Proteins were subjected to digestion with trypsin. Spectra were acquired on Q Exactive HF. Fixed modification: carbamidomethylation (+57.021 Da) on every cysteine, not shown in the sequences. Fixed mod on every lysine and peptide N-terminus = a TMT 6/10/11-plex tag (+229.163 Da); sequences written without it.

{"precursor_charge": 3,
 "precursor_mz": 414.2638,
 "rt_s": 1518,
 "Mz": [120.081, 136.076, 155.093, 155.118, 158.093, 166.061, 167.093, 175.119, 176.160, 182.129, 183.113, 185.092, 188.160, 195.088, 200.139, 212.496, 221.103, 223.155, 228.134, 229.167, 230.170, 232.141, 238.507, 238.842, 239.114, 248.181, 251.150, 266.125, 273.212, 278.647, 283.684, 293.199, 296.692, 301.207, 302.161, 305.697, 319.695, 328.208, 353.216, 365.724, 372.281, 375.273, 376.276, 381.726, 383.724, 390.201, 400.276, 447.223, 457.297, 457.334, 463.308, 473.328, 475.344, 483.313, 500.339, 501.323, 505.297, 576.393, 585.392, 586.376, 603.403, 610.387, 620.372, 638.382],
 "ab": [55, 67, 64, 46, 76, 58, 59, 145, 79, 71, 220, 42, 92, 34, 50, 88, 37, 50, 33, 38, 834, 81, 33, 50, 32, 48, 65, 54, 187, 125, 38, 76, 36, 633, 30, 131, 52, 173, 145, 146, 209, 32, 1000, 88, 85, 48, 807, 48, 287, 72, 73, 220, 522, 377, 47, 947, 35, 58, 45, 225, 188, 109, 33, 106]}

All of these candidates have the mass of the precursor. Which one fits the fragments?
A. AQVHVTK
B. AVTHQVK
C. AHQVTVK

B

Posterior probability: 99%
What each peak is: 376.28 [y1], 475.34 [y2], 603.40 [y3], 301.21 [b1], 400.28 [b2], 501.32 [b3], 638.38 [b4], 319.70 [b4^2], 383.72 [b5^2], 457.33 [y2-18], 585.39 [y3-18], 586.38 [y3-17], 483.31 [b3-18], 620.37 [b4-18], 273.21 [a1], 372.28 [a2], 473.33 [a3], 610.39 [a4], 200.14 [int QV-28], 221.10 [int TH-18], 228.13 [int QV], 239.11 [int TH], 266.13 [int HQ], 230.17 [tag ion]